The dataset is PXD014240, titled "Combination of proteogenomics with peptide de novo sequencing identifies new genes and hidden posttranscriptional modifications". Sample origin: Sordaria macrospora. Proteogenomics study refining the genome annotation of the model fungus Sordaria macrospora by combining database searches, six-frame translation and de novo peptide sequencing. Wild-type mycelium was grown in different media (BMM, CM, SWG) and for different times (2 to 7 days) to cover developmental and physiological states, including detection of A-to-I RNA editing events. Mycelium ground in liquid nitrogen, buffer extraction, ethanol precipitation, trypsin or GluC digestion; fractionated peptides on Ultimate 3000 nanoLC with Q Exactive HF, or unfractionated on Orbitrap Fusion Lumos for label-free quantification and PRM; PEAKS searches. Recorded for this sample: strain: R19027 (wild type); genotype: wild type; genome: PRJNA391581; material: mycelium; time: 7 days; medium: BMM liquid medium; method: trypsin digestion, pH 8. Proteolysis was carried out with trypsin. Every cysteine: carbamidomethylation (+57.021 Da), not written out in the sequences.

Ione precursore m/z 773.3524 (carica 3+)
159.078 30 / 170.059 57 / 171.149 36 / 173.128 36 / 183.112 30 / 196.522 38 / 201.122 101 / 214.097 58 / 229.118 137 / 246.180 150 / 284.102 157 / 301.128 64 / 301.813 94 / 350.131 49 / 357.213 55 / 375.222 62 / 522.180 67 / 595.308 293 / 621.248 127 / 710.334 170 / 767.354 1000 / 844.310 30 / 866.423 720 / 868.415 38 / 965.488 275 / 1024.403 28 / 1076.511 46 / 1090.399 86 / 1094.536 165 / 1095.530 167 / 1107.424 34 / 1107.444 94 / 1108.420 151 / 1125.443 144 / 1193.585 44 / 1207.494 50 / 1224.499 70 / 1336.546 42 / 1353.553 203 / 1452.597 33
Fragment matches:
246.180  y2
375.222  y3
595.308  y5
710.334  y6
767.354  y7
866.423  y8
965.488  y9
1094.536  y10
301.128  b2
1024.403  b8
1125.443  b9
1353.553  b11
357.213  y3-H2O
1076.511  y10-H2O
284.102  b2-NH3
844.310  b7-NH3
1108.420  b9-NH3
1207.494  b10-NH3
173.128  internal TV-CO
183.112  internal TV-H2O
201.122  internal TV
229.118  internal VE
350.131  internal GYE
1095.530  y10 isotope
Match: WNSDDKDYTVEVVGDGYEVK
Assignment confidence: 99%
Modifications: none | Molecular formula: C102H148N24O38 | Protein match: Protein SSH4 (SMACR_08383, A0A8S8ZRV3) | Location: 214-233 | Protein's organism: Sordaria macrospora | Observed mass: 2317.035 Da | Order not fixed by the main ion series: W1-N2, S3-Y8, G16-Y17, V19-K20